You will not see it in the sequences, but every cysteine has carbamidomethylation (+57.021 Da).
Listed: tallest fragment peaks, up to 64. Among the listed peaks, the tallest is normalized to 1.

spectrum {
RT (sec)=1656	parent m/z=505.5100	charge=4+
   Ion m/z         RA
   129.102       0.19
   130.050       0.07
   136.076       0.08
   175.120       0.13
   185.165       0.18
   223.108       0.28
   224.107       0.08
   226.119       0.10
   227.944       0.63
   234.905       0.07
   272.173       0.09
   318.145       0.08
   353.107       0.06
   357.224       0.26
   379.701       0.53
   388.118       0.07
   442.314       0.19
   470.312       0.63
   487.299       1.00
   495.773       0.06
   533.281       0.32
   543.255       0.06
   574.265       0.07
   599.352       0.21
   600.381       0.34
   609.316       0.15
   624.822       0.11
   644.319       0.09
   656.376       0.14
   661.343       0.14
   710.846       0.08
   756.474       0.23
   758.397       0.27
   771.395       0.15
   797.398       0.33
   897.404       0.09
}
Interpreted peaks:
  175.12 y1
  487.30 y4
  600.38 y5
  756.47 y7
  624.82 y11^2
  710.85 y13^2
  357.22 b3
  470.31 b4
  599.35 b5
  656.38 b6
  771.40 b7
  442.31 a4
Peptide call: RVTLEGDSEEM(ox)GVIPSKR
Assignment confidence: 0.99
Lower-ranked matches: none in contention
Mods: oxidation on M11; Molecular formula: C83H143N25O31S; Monoisotopic mass: 2018.0103 Da; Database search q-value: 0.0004; Measured neutral mass: 2018.011 Da; Residues whose order the peaks leave open: R1-T3, S8-M11, G12-V13, P15-K17

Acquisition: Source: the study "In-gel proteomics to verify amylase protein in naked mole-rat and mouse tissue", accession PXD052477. Species in the dataset: Mus musculus and Heterocephalus glaber. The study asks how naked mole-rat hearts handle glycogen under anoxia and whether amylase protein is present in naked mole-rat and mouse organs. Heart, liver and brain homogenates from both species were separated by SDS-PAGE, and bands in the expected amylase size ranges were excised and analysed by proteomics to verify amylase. Recorded for this sample: extract: in-gel tryptic digest. The protease here was trypsin. Precursors were fragmented using HCD; instrument: Orbitrap Exploris 480.